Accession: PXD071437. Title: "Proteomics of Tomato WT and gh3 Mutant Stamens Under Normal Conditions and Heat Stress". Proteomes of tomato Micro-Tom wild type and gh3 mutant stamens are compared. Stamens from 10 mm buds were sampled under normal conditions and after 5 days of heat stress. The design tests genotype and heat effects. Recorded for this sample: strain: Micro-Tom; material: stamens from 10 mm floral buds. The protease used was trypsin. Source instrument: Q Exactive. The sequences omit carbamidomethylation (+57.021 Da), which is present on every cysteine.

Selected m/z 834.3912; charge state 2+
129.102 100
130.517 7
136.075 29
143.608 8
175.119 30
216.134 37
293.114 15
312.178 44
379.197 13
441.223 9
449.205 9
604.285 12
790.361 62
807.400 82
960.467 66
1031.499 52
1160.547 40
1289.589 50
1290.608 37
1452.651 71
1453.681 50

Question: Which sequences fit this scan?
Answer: SKYEEAGIWYEHR
Estimated probability: 0.99
Other contenders: none

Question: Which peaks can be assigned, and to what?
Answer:
- 136.08: Imm-Y
- 175.12: y(1)
- 216.13: b(2)
- 293.11: int. YE
- 312.18: y(2)
- 379.20: b(3)
- 441.22: y(3)
- 604.29: y(4)
- 790.36: y(5)
- 960.47: y(7)
- 1031.50: y(8)
- 1160.55: y(9)
- 1289.59: y(10)
- 1452.65: y(11)

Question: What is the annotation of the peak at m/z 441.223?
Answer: The peak at m/z 441.223 is y(3): the last 3 residues (EHR), charge 1+.

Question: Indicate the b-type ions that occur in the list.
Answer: b2 and b3.